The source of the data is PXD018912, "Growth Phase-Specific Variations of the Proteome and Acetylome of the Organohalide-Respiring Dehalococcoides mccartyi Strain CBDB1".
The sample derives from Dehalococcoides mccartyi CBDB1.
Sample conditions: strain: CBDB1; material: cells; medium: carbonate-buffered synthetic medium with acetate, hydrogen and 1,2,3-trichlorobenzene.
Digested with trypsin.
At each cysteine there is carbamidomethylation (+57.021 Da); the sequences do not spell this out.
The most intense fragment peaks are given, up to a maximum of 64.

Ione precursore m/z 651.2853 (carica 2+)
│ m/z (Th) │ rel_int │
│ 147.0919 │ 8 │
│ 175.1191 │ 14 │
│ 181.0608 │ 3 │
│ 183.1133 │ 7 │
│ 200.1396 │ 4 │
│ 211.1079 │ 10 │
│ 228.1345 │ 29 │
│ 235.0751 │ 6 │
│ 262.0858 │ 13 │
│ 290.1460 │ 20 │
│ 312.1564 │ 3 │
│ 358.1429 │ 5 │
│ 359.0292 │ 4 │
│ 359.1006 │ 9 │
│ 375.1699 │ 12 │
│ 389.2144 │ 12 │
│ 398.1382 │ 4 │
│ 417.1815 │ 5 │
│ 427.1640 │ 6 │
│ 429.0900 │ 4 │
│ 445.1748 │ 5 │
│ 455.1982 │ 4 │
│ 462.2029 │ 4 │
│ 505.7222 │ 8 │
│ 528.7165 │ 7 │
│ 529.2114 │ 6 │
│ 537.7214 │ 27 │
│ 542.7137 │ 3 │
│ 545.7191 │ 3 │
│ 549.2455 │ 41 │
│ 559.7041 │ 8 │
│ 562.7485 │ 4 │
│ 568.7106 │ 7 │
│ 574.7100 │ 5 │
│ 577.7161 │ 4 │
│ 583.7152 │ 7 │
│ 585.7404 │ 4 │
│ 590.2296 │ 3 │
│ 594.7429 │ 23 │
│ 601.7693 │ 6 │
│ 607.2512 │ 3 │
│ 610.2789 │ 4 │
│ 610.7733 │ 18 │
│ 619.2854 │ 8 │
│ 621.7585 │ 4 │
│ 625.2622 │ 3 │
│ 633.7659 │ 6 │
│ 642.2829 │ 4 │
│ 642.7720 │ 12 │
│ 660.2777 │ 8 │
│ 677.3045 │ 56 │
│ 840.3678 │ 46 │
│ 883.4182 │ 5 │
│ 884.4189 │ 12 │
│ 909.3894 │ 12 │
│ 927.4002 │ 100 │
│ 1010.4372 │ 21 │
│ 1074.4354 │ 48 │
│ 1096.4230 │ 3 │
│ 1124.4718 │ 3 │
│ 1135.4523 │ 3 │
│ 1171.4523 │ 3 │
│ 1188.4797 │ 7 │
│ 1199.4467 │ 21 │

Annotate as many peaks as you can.
175.1191 y1, 290.1460 y2, 389.2144 y3, 549.2455 y4, 677.3045 y5, 840.3678 y6, 927.4002 y7, 1074.4354 y8, 537.7214 y8++, 1188.4797 y9, 594.7429 y9++, 228.1345 b2, 375.1699 b3, 462.2029 b4, 625.2622 b5, 660.2777 y5-NH3, 909.3894 y7-H2O, 455.1982 y7-H2O++, 1010.4372 y8-CH4SO, 505.7222 y8-CH4SO++, 528.7165 y8-H2O++, 529.2114 y8-NH3++, 1171.4523 y9-NH3, 585.7404 y9-H2O++, 211.1079 b2-NH3, 358.1429 b3-NH3, 445.1748 b4-NH3, 607.2512 b5-H2O, 200.1396 a2, 619.2854 prec-CH4SO++, 642.2829 prec-H2O++, 642.7720 prec-NH3++, 235.0751 internal M(+15.99)S, 262.0858 internal NM(+15.99), 398.1382 internal M(+15.99)SY

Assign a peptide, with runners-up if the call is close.
LNM(+15.99)SYQCVDR (confident)

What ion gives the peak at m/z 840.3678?
The ion y6 gives the peak at m/z 840.3678; it corresponds to the last 6 residues (YQCVDR), charge 1+.

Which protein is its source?
Acetate--CoA ligase (acs, A0A916NZ73), residues 72 to 81.